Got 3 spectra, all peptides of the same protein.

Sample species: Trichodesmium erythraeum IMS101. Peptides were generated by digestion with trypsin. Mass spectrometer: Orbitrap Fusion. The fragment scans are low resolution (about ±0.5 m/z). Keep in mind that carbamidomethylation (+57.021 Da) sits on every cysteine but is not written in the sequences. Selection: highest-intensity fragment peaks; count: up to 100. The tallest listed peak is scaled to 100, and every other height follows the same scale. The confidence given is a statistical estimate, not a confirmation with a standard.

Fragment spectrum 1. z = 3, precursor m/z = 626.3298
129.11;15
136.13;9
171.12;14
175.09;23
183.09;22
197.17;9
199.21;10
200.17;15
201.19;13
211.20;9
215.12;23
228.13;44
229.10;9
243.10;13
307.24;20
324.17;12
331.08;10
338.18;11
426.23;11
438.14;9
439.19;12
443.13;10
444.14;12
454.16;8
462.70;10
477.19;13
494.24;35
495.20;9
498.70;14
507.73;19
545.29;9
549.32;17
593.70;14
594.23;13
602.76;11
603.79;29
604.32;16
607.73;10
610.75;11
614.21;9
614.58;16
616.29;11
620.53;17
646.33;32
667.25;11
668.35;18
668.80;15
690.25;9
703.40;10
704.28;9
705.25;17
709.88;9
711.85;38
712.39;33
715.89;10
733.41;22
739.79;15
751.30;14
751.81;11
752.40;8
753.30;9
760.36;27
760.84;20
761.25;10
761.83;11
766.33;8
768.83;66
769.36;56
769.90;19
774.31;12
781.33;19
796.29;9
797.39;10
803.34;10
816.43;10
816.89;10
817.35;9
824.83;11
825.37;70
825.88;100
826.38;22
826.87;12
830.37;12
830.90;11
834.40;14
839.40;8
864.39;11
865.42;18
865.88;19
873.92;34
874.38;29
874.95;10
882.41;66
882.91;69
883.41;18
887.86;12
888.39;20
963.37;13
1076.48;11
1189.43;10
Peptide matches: {"INLNSELLEEIDRYR": 0.99}
Peak identities: 825.88: y13^2 | 882.91: y14^2 | 768.83: y12^2 | 228.13: b2 | 711.85: y11^2 | 494.24: y3 | 603.79: y9^2 | 175.09: y1 | 668.35: y10^2 | 620.53: precursor-H2O^3 | 200.17: a2 | 324.17: b3-NH3 | 338.18: y2 | 136.13: Imm-Y | 495.20: y3 iso1

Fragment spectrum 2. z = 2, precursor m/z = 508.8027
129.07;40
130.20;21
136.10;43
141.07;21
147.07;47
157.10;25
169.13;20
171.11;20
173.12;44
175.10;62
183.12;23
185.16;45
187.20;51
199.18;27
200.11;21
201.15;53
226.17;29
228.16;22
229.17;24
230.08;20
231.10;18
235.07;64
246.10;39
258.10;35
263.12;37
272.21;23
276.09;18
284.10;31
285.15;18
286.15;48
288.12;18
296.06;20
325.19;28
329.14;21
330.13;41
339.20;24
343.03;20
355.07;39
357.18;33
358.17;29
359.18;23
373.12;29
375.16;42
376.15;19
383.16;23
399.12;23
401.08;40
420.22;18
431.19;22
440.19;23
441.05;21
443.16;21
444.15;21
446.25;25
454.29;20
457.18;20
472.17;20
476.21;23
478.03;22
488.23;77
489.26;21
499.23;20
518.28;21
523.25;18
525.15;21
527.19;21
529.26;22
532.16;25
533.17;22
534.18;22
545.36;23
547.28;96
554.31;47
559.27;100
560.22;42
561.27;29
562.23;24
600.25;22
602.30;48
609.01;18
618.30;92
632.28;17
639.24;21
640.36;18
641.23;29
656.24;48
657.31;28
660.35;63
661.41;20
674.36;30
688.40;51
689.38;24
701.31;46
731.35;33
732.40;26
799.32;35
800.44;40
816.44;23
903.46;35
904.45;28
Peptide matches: {"LSQSLEIVK": 0.99}
Peak identities: 488.23: y4 | 201.15: b2 | 688.40: y6 | 147.07: y1 | 173.12: a2 | 129.07: y1-H2O | 246.10: y2 | 903.46: y8 | 641.23: b6-NH3 | 689.38: y6 iso1 | 229.17: y2-NH3 | 183.12: b2-H2O | 399.12: b4-NH3 | 816.44: y7 | 228.16: y2-H2O | 529.26: b5 | 489.26: y4 iso1 | 329.14: b3

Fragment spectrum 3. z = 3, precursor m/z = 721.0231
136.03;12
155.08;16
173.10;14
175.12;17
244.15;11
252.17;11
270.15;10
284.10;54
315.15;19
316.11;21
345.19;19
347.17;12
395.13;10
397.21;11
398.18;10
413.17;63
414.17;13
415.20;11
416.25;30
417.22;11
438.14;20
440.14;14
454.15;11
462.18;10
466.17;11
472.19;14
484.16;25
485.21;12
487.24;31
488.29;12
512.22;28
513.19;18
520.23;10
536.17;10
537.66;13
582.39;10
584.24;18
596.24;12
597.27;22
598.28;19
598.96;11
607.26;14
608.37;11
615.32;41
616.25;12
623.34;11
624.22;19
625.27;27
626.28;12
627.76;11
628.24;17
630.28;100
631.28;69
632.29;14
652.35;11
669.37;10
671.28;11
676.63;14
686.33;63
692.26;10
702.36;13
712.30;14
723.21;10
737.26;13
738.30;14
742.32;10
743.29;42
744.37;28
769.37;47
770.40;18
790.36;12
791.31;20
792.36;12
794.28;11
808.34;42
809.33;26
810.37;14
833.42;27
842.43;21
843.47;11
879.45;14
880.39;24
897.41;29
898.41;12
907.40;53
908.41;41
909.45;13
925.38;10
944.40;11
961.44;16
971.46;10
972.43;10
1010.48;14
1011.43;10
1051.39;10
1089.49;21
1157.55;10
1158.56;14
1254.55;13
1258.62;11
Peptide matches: {"GEHNWLAVPGEEVIPADEAK": 0.99}
Peak identities: 630.28: y6 | 907.40: b8 | 769.37: y15^2 | 808.34: b7 | 743.29: y7 | 809.33: b7 iso1 | 842.43: y8 | 791.31: b7-NH3 | 438.14: b4 | 624.22: b5 | 628.24: y12^2 | 879.45: a8 | 1254.55: y12 | 737.26: b6 | 347.17: y3 | 596.24: a5 or b11^2 | 792.36: b7-NH3 iso1 | 790.36: b7-H2O | 843.47: y8 iso1 | 454.15: b8^2 | 972.43: b18^2 | 462.18: y4 | 971.46: y9 | 1157.55: y11

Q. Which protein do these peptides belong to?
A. Uncharacterized protein (Tery_3250, Q10ZG0).

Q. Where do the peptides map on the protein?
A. GEHNWLAVPGEEVIPADEAK (31-50), LSQSLEIVK (221-229), INLNSELLEEIDRYR (393-407).

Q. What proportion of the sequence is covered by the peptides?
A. 44/579 residues (8%).